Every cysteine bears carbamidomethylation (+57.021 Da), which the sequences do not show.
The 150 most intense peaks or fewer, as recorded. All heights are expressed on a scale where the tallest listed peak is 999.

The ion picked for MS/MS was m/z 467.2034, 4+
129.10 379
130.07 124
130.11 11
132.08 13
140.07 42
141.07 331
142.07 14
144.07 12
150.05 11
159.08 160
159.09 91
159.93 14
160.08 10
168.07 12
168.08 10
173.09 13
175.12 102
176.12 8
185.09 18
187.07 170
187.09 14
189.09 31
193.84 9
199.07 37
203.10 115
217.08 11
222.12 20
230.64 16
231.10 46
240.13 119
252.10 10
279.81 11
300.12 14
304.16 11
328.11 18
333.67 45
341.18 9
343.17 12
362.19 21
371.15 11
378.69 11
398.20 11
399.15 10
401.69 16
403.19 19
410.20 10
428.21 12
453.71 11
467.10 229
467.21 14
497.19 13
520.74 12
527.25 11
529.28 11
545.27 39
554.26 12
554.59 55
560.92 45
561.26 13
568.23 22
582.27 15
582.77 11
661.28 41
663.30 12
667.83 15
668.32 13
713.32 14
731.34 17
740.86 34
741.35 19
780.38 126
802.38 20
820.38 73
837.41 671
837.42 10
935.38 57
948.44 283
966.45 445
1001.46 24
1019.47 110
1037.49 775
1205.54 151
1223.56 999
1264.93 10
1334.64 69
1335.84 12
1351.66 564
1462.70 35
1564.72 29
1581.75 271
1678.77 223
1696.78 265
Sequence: ADTEKWAEGGGHS[Phospho]RER, 99%
Formula: C73H113N26O30P
Calculated mass: 1864.7854 Da
Protein: Secretogranin-1 (CHGB, P05060)
Species: Homo sapiens
Measured neutral mass: 1864.784 Da
Ion assignments:
a2	159.08
immonium W	159.09
a2 isotope	160.08
y1	175.12
y1 isotope	176.12
b2	187.07
internal DT-CO	189.09
internal DT-H2O	199.07
internal TE-CO	203.10
internal DT	217.08
y3-NH3++	222.12
y3++	230.64
internal TE	231.10
y2	304.16
y5-H3PO4++	333.67
y6-H3PO4++	362.19
b4-H2O	399.15
b7++	401.69
p++++	467.21
b5-H2O	527.25
y4-H3PO4	529.28
b5	545.27
y10++	568.23
y11++	661.28
b6-H2O	713.32
b6	731.34
y13-H3PO4++	740.86
y7-H3PO4	780.38
b7	802.38
y8-H3PO4	837.41
y8	935.38
y9-H3PO4	966.45
y10-H3PO4	1037.49
y11-H3PO4	1223.56
y12-H3PO4	1351.66
y14-H3PO4	1581.75
y15-H3PO4	1696.78

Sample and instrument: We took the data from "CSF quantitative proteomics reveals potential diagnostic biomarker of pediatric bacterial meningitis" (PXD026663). This sample is of Homo sapiens origin. Recorded for this sample: material: cerebrospinal fluid. Protease: trypsin. Mass spectrometer: Q Exactive. Fragment peaks have been charge-reduced to 1+ wherever their charge could be determined.